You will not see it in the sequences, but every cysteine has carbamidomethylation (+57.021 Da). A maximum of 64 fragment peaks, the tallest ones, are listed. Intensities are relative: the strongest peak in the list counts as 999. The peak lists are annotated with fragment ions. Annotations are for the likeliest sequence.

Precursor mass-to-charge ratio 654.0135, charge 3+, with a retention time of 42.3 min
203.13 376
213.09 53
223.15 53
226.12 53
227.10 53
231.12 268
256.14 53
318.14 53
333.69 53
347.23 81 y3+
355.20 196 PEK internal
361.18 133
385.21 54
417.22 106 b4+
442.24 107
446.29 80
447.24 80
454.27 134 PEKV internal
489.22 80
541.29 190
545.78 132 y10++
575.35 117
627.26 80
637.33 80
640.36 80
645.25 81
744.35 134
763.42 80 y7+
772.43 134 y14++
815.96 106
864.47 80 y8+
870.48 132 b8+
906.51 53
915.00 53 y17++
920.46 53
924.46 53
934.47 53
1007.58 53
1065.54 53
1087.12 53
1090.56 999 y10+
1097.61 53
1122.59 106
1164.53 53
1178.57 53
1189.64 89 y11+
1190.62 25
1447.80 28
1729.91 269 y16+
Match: MVVSPEKVPETSTEVVTK (prob. 90%)
Formula: C85H146N20O30S
Precursor error: -2.4 ppm
Backbone bonds with an ion: 8 of 17
Protein: 2',3'-cyclic-nucleotide 3'-phosphodiesterase (LOC110538182, A0A8C7P3Z8)
Residues the ladder does not order: V3-S4, P5-K7, P9-E10, S12-V15, V16-K18

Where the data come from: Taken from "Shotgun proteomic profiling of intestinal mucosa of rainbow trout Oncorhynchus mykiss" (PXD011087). Source species: Oncorhynchus mykiss. Sample conditions: material: posterior intestinal mucosa; treatment: mock exposure (sterile tryptic soya broth); time: 3 days post exposure; extract: FASP tryptic digest. Proteins were cut into peptides with trypsin. For these measurements the instrument was TripleTOF 5600.